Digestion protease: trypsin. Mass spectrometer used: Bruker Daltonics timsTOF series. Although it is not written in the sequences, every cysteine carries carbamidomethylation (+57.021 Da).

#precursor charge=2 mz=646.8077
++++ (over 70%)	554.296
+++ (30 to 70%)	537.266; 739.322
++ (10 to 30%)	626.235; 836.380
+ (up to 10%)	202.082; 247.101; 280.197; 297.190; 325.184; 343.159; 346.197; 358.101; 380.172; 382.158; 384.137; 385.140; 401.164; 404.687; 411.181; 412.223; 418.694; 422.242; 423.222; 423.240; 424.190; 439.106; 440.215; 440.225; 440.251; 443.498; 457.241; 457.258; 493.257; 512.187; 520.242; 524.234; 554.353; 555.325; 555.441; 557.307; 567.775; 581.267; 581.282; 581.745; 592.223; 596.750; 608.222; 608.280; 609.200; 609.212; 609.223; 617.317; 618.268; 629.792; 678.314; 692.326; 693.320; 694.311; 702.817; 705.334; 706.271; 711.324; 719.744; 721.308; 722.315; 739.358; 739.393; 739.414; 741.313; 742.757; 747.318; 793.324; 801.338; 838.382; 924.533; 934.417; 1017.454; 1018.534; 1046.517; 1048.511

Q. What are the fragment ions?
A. 247.10 = y2, 457.24 = y4, 554.30 = y5, 581.28 = y10^2, 384.14 = b3, 512.19 = b4, 626.24 = b5, 739.32 = b6, 836.38 = b7, 418.69 = b7^2, 1046.52 = b9, 343.16 = y3-NH3, 440.22 = y4-NH3, 537.27 = y5-NH3, 608.22 = b5-H2O, 609.21 = b5-NH3, 721.31 = b6-H2O, 711.32 = a6, 380.17 = internal HQN, 422.24 = internal NIPP, 493.26 = internal HQNI

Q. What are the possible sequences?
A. MDHQNIPPLNN
ID confidence: near certain
Other possibilities: none

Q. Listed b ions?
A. b3, b4, b5, b6, b7 and b9.

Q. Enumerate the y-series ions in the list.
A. y2, y4, y5 and y10.

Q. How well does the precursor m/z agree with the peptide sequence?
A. +2.3 ppm, based on a calculated m/z of 646.8062.